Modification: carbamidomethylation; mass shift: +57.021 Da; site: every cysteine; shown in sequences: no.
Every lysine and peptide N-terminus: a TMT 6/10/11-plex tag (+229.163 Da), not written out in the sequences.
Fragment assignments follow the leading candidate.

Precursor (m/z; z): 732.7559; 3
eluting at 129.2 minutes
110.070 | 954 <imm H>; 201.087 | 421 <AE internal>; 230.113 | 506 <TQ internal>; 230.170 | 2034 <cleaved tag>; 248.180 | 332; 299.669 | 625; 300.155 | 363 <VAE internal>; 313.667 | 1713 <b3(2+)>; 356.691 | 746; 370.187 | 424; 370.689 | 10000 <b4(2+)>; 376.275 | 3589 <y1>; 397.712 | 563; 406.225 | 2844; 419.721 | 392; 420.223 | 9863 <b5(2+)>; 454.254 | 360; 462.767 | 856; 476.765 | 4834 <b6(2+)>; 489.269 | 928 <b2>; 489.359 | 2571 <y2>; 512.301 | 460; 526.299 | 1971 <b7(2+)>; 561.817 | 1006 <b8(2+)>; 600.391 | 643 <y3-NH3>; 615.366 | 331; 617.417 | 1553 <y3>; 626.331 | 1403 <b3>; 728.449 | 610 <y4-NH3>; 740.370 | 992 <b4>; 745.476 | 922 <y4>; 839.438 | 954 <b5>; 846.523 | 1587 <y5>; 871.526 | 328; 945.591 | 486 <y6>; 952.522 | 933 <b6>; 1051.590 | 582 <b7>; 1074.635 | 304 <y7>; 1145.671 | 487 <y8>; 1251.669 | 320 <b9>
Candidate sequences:
1) MQHNVLVAEVTQQLK 99%
Modifications: only the fixed ones | Chemical formula: C91[13C]8H168N24[15N]2O27S | Precursor mass error: -2.0 ppm | Neutral mass: 2195.246 Da | Stretches of unproven order: M1-Q2

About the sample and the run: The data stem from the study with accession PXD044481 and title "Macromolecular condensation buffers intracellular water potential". The origin of the sample is Mus musculus. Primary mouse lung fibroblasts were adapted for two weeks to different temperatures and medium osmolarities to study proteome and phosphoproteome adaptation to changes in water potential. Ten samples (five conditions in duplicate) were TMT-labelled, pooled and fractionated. The sample: material: primary lung fibroblasts; tmt channels: control, hypoosmotic, hyperosmotic, low temperature, high temperature (duplicates) mixed in one run. The digest was prepared with trypsin. Instrument and fragmentation method: Q Exactive, HCD.